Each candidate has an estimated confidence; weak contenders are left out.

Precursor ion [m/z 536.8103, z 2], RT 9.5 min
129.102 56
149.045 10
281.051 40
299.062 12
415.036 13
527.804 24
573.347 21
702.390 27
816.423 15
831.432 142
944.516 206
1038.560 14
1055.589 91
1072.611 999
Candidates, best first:
* KLEEQARAK - 99%
Elemental formula: C45H81N15O15 | Calculated monoisotopic mass: 1071.6037 Da | Precursor error: +2.2 ppm | Matched intensity: 88% | Cleavages seen: 4 of 8 | Taxon: Homo sapiens
Peak annotations: y5+ 573.35, y6+ 702.39, y7+ 831.43, y8+ 944.52, y1-H2O+ 129.10, prec-H2O++ 527.80, prec+ 1072.61

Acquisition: The sample was prepared from Homo sapiens. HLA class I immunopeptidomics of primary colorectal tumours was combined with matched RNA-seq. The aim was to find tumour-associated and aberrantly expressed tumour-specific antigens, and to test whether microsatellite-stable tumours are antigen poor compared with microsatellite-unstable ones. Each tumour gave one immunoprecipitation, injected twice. The spectra come from peptides that were not subjected to protease digestion. Mass spectrometer used: Orbitrap Ascend.